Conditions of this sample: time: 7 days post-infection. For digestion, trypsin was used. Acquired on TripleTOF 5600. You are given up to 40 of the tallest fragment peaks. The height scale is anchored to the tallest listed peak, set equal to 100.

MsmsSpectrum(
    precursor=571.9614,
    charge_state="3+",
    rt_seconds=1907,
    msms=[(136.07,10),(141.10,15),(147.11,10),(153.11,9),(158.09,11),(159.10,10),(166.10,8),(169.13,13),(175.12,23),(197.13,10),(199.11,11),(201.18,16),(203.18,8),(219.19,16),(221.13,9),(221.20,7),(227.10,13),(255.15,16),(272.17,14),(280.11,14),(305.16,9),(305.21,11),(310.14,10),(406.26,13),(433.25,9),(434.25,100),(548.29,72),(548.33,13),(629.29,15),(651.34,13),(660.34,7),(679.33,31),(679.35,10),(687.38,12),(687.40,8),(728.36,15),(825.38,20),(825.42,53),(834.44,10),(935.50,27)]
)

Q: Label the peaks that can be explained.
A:
158.09	y1-NH3
175.12	y1
305.16	y2-NH3
305.21	tag ion
406.26	a1
434.25	b1
629.29	y4
660.34	b3
728.36	y5
825.42	y6

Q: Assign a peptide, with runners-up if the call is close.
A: (itraq8)-EPETQPVC(cam)FFR
Estimated confidence: 90%

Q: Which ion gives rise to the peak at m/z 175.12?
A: m/z 175.12, ion y1, the last residue (R), charge 1+.

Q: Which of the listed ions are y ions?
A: y1, y4, y5 and y6.

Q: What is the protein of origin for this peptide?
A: Ig-like domain-containing protein (ICAM5, A0ABI7Z9L0), residues 92 to 102.

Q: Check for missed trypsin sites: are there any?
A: No, none.